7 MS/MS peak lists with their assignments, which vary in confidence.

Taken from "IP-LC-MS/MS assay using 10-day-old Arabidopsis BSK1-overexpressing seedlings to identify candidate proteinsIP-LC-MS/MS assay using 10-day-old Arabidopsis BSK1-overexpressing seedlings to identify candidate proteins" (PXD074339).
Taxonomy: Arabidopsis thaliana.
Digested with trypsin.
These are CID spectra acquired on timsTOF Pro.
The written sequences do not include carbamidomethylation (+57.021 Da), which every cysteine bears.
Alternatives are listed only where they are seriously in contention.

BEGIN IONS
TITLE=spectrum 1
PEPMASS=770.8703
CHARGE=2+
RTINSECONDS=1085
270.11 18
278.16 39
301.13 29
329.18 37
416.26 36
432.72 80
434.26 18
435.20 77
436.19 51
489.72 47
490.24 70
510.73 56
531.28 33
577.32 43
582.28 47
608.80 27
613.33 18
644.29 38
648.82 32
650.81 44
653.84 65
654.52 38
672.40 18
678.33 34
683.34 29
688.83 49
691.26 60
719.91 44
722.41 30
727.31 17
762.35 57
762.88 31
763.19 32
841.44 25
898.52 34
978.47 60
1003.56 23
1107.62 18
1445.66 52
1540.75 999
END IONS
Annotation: no assignments
Top hit: no confident match

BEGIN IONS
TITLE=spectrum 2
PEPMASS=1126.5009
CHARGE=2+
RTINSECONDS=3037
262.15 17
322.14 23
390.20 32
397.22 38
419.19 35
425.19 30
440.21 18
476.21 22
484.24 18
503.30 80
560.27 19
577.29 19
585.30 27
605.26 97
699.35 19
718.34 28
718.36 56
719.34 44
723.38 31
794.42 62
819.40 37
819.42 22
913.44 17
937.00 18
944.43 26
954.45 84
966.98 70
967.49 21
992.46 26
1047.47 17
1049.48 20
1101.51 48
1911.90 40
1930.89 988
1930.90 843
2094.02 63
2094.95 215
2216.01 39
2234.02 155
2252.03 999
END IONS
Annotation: no assignments
Top hit: none found

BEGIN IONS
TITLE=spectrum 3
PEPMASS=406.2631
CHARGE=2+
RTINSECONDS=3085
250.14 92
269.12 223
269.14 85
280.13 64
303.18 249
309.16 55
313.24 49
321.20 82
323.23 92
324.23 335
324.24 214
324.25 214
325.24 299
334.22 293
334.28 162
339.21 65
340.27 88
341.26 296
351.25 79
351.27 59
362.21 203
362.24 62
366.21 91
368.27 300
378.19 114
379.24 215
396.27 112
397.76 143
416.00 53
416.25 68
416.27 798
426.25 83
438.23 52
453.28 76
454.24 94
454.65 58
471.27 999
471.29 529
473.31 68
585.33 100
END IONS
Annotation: no assignments
Top hit: no confident match

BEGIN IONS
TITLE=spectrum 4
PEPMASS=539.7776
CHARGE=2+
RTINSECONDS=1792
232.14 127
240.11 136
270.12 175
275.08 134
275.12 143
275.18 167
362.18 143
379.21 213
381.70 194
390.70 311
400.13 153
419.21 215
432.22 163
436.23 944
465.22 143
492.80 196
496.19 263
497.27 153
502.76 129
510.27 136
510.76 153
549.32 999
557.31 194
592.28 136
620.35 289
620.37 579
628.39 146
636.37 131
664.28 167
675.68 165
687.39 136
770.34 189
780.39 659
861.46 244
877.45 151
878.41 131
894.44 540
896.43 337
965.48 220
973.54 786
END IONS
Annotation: [(232.14, "y(2)"), (379.21, "y(3)"), (436.23, "y(4)"), (549.32, "y(5)"), (620.35, "y(6)"), (780.39, "y(7)"), (390.70, "y(7)²⁺"), (894.44, "y(8)"), (965.48, "y(9)"), (362.18, "y(3)-NH3"), (419.21, "y(4)-NH3")]
Top hit: LANCAIGFGR
Confidence in the match: high, 98%
Other possibilities: none
Modifications: only the fixed ones; Molecular formula: C46H75N15O13S; Bond coverage: 8 of 9; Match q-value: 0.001; Order not shown by the fragments: G9-R10

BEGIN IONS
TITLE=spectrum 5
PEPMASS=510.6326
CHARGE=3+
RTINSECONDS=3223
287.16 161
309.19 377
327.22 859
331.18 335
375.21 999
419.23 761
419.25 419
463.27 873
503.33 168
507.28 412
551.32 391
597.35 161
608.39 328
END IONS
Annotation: no assignments
Top hit: none found

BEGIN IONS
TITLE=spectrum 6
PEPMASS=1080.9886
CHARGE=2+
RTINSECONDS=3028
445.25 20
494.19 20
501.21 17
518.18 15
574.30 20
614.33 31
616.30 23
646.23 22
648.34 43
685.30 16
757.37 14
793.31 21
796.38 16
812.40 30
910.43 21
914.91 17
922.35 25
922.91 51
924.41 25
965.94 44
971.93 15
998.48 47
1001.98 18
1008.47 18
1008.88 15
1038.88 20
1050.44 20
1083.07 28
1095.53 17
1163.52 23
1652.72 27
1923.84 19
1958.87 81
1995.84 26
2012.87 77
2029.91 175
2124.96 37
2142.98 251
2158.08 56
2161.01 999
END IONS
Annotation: no assignments
Top hit: unknown

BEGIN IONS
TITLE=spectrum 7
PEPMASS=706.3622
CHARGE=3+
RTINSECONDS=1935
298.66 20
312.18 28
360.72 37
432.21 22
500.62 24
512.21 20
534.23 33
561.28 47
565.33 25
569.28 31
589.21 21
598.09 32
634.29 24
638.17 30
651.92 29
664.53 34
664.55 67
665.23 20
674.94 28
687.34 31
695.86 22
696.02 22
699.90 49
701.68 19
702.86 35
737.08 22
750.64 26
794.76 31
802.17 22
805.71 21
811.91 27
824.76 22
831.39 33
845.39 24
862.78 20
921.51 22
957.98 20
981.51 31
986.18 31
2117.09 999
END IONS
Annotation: no assignments
Top hit: unidentified